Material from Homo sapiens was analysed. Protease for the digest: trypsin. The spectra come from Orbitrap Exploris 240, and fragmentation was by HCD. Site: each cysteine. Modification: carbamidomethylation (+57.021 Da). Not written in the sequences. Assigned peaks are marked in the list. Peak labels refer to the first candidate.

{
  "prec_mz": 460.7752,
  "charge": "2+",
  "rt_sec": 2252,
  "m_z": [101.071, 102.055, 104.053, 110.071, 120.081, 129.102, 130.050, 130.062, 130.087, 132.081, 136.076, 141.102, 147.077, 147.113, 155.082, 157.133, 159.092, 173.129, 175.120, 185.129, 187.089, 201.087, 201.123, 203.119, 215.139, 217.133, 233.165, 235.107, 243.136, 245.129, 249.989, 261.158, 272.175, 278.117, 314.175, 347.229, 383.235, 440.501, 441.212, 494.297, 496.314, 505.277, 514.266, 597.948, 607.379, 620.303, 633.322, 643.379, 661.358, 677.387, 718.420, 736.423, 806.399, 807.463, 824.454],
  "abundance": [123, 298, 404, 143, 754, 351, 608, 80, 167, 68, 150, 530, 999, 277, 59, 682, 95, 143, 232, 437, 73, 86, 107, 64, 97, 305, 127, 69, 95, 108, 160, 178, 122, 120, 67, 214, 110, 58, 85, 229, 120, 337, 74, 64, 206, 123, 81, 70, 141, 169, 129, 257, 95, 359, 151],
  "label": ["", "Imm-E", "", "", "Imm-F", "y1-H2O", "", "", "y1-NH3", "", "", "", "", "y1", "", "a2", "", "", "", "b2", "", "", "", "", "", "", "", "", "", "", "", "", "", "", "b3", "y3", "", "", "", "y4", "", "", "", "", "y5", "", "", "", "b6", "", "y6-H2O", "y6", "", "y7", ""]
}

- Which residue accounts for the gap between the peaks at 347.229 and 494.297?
  The gap equals 147.068 and corresponds to phenylalanine (F), which has a residue mass of 147.068.

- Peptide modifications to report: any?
  Modifications to report: none.

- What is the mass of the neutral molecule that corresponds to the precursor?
  Applying (m/z − 1.00728) × 2 yields 919.536 Da.

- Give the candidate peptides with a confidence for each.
  LAEIFSLK (99%)

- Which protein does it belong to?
  NEDD4-binding protein 3 (N4BP3, O15049), residues 395 to 402.